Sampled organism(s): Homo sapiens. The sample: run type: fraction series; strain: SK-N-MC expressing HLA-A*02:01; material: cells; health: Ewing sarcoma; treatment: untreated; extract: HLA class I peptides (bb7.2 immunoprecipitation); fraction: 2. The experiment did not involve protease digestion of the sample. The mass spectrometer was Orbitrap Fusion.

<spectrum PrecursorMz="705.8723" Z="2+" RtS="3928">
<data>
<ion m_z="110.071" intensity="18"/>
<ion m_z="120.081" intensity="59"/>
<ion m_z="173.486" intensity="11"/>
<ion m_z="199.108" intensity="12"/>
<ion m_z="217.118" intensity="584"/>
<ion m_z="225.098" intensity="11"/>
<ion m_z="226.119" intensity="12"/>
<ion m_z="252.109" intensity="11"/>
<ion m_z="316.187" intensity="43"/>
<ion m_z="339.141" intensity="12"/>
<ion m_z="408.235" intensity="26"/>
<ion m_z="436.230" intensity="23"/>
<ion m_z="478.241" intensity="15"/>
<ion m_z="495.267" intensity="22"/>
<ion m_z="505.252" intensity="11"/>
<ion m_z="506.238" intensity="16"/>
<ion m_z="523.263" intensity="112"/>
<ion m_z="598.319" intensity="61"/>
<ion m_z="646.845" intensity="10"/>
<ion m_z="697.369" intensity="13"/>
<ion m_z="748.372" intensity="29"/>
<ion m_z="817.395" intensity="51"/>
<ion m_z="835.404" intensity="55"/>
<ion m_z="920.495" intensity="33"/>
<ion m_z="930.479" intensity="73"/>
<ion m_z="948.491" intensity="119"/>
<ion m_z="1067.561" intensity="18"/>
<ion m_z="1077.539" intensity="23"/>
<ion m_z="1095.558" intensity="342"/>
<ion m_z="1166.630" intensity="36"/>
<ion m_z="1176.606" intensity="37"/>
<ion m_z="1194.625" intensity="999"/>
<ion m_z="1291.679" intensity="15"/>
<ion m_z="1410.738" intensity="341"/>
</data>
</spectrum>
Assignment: ALNHSPQSLFVPT - confident, 99%
PTMs: none
Formula: C64H99N17O19
Matched intensity: 97%
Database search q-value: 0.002
From protein: 5'-3' exoribonuclease 1 (XRN1, Q8IZH2)
Residues: 1211-1223
Protein's organism: Homo sapiens
Order not shown by the fragments: A1-H4, P6-Q7
Ion assignments:
1194.625 → b11
217.118 → y2
1095.558 → b10
1410.738 → precursor
948.491 → b9
523.263 → b5
930.479 → b9-18
120.081 → Imm-F
835.404 → b8
817.395 → b8-18
316.187 → y3
1176.606 → b11-18
1166.630 → a11
920.495 → a9
748.372 → b7
408.235 → a4
1077.539 → b10-18
436.230 → b4
495.267 → a5
110.071 → Imm-H
1067.561 → a10
506.238 → b5-17
1291.679 → b12
339.141 → internal NHS
226.119 → internal PQ
199.108 → y2-18
225.098 → internal HS
252.109 → internal NH
505.252 → b5-18